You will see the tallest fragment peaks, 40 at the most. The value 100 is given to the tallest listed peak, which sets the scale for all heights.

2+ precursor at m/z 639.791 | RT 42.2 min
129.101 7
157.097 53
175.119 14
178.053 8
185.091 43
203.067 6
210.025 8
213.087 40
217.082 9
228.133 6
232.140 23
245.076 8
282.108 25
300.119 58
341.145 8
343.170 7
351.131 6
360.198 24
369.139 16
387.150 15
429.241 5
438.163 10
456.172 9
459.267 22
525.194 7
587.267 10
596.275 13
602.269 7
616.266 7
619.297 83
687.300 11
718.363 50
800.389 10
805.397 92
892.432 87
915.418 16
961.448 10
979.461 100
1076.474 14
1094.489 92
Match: SPDSSSVC[Carbamidomethyl]VQGR
Probability: 99%
Calculated mass: 1277.5670 Da | Bonds covered: 11 of 11 | Source protein: A disintegrin and metalloproteinase with thrombospondin motifs 4 (ADAMTS4, O75173) | Organism: Homo sapiens | Specificity: one end was not made by the enzyme
Ion assignments:
* 175.119 = y_1
* 232.140 = y_2
* 360.198 = y_3
* 459.267 = y_4
* 619.297 = y_5
* 718.363 = y_6
* 805.397 = y_7
* 892.432 = y_8
* 979.461 = y_9
* 1094.489 = y_10
* 596.275 = y_11++
* 185.091 = b_2
* 300.119 = b_3
* 387.150 = b_4
* 343.170 = y_3-NH3
* 602.269 = y_5-NH3
* 961.448 = y_9-H2O
* 1076.474 = y_10-H2O
* 587.267 = y_11-H2O++
* 282.108 = b_3-H2O
* 369.139 = b_4-H2O
* 456.172 = b_5-H2O
* 157.097 = a_2
* 203.067 = int DS
* 213.087 = int PD
* 228.133 = int VQ

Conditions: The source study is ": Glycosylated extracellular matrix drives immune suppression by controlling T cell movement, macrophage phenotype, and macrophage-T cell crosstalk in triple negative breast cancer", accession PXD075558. The origin of the sample is Homo sapiens. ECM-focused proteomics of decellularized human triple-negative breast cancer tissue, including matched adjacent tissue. Protein digestion was performed with trypsin. The instrument used was Q Exactive.